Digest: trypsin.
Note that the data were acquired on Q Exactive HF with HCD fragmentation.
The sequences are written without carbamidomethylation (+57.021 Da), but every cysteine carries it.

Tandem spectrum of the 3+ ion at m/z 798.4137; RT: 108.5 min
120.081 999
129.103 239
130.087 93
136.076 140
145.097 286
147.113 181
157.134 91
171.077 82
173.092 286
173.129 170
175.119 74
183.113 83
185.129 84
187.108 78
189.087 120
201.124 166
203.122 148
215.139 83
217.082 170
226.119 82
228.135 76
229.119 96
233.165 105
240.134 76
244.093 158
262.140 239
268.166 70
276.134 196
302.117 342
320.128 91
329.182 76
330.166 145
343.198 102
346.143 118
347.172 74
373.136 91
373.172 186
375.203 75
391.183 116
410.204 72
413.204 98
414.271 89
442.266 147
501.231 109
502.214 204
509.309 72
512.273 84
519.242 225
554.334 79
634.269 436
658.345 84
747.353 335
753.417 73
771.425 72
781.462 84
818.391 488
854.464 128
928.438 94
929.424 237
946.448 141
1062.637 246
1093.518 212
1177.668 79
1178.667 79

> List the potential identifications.
TALGVSELTVTDLFQAIDQEDK
Estimated probability: 0.99

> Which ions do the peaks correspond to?
immonium F: 120.081
y1-H2O+: 129.103
y1-NH3+: 130.087
a2+: 145.097
y1+: 147.113
int(AL-CO): 157.134
b2+: 173.092
int(TV-CO): 173.129
int(TV-H2O): 183.113
int(AL): 185.129
int(VS): 187.108
int(SE-CO): 189.087
int(TV): 201.124
int(LT): 215.139
int(SE): 217.082
int(DL): 229.119
int(DQ): 244.093
y2+: 262.140
b3-H2O+: 268.166
int(FQ): 276.134
int(SEL): 330.166
b4+: 343.198
int(FQA): 347.172
int(DQE): 373.136
y3-H2O+: 373.172
y3+: 391.183
a5+: 414.271
b5+: 442.266
y4-H2O+: 501.231
y4-NH3+: 502.214
y4+: 519.242
y5+: 634.269
b7+: 658.345
y6+: 747.353
b8-H2O+: 753.417
b8+: 771.425
y7+: 818.391
b9-H2O+: 854.464
y8-H2O+: 928.438
y8-NH3+: 929.424
y8+: 946.448
y9+: 1093.518